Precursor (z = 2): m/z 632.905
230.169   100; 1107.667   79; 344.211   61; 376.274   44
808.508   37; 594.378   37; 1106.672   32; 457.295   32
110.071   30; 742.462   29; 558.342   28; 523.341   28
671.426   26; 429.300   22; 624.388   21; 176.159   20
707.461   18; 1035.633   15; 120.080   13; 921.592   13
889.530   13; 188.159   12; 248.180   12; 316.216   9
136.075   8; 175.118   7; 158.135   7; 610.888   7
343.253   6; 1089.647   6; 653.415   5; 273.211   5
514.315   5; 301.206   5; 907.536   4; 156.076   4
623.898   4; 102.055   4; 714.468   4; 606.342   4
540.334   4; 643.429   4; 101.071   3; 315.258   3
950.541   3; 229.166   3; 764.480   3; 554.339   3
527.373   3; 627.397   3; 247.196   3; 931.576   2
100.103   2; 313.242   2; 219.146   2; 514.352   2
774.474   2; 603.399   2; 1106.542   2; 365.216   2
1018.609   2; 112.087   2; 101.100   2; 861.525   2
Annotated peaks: {"imm. E": 102.055, "imm. F": 120.080, "tag ion": 230.169, "y1": 376.274, "b2": 429.300, "y2": 523.341, "b3-H2O": 540.334, "b3": 558.342, "y3": 594.378, "p-H2O^2": 623.898, "p-NH3^2": 624.388, "a4": 643.429, "b4-H2O": 653.415, "b4": 671.426, "y4": 707.461, "a5": 714.468, "b5": 742.462, "b6": 889.530, "y6": 907.536}
Proposed sequence: K[TMT6plex]AEIAFK[TMT6plex]
Chance of being right: 80%
Could also be: [TMT6plex]-KAEIAFK[TMT6plex] (10%)
Protein's organism: Nematostella vectensis; Neutral mass: 1263.795 Da

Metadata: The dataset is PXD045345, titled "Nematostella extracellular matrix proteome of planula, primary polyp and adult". Species: Nematostella vectensis. Sample conditions: material: decellularized mesoglea (extracellular matrix). The proteins had been digested by trypsin. Instrument for these spectra: Q Exactive.